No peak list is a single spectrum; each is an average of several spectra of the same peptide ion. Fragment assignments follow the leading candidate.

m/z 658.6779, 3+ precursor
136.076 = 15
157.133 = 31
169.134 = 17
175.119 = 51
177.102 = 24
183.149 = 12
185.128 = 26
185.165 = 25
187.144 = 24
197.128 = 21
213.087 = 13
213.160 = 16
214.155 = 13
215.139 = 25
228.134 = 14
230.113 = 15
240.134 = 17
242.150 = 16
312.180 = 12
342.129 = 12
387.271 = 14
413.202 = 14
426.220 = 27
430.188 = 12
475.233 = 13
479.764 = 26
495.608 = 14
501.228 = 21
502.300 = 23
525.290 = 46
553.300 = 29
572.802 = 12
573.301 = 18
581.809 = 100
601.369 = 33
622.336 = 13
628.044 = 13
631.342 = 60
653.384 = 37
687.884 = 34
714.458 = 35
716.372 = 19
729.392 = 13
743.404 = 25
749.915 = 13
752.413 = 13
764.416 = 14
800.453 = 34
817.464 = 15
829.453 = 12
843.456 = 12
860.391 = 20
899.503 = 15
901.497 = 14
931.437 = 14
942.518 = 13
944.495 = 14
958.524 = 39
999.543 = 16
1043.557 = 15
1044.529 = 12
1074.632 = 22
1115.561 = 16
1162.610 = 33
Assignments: y1+ (175.119), LV-CO internal (185.165), LV internal (213.160), QL-CO internal (214.155), VQ internal (228.134), QL internal (242.150), y2+ (312.180), y3+ (426.220), y8++ (479.764), y4+ (525.290), y9++ (553.300), y10-H2O++ (572.802), y10-NH3++ (573.301), y10++ (581.809), y11-H2O++ (622.336), y11++ (631.342), y5+ (653.384), y12++ (687.884), b14-H2O++ (716.372), y13-NH3++ (743.404), y6+ (800.453), y7+ (901.497), y8+ (958.524), y10+ (1162.610)
Best candidate: EGDAVQLVGFGTFKVNHR
How sure: very high, 99%
Modifications: none
Chemical formula: C88H136N26O26
Monoisotopic mass: 1973.0119 Da
Backbone bonds with an ion: 12 of 17
Protein's organism: Escherichia coli
Residues the ladder does not order: E1-Q6

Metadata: Species sampled: Escherichia coli. Fragment ions were generated by HCD.